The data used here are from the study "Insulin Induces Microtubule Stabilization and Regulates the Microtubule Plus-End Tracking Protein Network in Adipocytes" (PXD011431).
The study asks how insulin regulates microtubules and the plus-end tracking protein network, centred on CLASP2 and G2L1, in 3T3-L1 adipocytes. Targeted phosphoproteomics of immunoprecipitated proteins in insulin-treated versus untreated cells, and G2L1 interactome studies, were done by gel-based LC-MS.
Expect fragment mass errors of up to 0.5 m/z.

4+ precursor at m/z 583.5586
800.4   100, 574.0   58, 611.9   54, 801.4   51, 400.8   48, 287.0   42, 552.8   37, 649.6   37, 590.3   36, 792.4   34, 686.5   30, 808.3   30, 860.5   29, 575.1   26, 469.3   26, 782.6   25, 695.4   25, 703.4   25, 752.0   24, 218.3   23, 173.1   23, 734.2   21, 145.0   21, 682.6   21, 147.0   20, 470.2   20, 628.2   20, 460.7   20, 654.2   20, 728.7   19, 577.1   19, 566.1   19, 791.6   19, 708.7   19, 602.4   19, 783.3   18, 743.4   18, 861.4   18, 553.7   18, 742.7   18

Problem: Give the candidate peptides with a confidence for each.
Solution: DGNVLLHEM[Oxidation]QIQHPTASIIAK (99%)

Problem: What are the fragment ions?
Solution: 800.4 y8, 574.0 y15+++, 611.9 y16+++, 801.4 y8 M+1, 400.8 y8++, 287.0 b3, 649.6 y17+++, 590.3 y11++, 792.4 y14++, 860.5 y15++ or b8-H2O, 469.3 y9++, 703.4 y7, 218.3 y2, 173.1 b2, 145.0 a2, 682.6 y18+++, 147.0 y1, 654.2 y12++, 577.1 b10++, 602.4 y6

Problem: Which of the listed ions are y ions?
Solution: y1, y2, y6, y7, y8, y9, y11, y12, y14, y15, y16, y17 and y18.

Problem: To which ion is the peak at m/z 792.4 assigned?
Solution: m/z 792.4 is y14++: the last 14 residues (EMQIQHPTASIIAK), charge 2+.